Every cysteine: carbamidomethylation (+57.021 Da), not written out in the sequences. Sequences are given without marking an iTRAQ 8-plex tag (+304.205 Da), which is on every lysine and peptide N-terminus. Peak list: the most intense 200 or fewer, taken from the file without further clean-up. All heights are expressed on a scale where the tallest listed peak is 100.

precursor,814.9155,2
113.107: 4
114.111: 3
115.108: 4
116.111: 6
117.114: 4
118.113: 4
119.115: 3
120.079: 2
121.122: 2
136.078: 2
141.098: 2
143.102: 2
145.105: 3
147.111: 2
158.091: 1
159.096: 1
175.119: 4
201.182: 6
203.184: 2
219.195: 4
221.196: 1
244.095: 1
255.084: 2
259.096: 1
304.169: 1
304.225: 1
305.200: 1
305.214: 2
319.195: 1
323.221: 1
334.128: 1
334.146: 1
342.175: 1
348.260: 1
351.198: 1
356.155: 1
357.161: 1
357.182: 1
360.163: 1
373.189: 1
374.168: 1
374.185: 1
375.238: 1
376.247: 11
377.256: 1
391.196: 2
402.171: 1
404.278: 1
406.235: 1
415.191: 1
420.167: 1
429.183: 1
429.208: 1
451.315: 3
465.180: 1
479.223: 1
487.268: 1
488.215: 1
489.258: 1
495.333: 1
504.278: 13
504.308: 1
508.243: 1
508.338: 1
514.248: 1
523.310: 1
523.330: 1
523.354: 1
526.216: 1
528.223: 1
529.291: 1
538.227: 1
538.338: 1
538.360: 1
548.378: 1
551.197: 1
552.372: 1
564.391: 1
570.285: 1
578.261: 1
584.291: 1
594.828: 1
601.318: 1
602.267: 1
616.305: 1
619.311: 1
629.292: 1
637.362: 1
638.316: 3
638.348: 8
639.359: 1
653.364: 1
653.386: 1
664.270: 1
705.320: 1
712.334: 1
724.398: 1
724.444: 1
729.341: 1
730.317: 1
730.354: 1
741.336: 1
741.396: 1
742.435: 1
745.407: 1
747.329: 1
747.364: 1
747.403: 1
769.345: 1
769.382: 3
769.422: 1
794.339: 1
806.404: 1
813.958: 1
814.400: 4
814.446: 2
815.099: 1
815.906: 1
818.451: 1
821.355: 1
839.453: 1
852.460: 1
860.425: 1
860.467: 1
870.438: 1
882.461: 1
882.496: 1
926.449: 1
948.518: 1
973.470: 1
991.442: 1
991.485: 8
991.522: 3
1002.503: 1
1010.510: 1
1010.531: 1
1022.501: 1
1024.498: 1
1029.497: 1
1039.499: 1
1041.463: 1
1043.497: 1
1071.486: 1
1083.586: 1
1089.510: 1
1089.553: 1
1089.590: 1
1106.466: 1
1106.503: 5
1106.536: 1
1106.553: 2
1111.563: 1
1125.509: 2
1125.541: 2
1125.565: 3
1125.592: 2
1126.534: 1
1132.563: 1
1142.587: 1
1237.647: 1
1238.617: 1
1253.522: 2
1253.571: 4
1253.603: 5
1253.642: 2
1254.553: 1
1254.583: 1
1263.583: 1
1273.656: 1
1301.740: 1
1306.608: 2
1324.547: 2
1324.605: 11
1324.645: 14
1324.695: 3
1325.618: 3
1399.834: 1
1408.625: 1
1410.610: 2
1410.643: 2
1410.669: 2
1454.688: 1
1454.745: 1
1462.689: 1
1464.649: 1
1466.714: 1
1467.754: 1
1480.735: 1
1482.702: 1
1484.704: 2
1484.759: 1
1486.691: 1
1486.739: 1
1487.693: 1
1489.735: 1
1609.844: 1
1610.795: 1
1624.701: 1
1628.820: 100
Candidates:
* AFDMIQDLSER: 99%
Mods: only the fixed ones | Elemental formula: C63[13C]7H113N18[15N]O23S | Monoisotopic mass: 1627.8183 Da | Error: -1.1 ppm | Intensity explained: 52%
Annotation: 113.107 [tag reporter] | 114.111 [tag reporter] | 115.108 [tag reporter] | 116.111 [tag reporter] | 117.114 [tag reporter] | 118.113 [tag reporter] | 119.115 [tag reporter] | 121.122 [tag reporter] | 158.091 [y1-17] | 175.119 [y1] | 305.214 [whole tag] | 348.260 [a1] | 373.189 [y3-18] | 374.168 [y3-17] | 374.185 [y6^2] | 376.247 [b1] | 391.196 [y3] | 488.215 [internal DMIQ] | 495.333 [a2] | 504.278 [y4] | 523.310 [b2] | 602.267 [y5-17] | 619.311 [y5] | 638.348 [b3] | 729.341 [y6-18] | 747.364 [y6] | 769.382 [b4] | 806.404 [parent-17^2] | 882.461 [b5] | 973.470 [y8-18] | 991.485 [y8] | 1010.531 [b6] | 1106.503 [y9] | 1125.565 [b7] | 1238.617 [b8] | 1253.571 [y10] | 1454.688 [b10] | 1628.820 [parent]

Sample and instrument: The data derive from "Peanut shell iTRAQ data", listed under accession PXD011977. The sample originates from Arachis hypogaea. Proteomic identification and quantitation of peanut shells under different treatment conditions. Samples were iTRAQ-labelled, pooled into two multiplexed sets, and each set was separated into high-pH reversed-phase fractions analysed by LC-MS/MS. Digested with trypsin. Measurements were performed with TripleTOF 5600 as the instrument.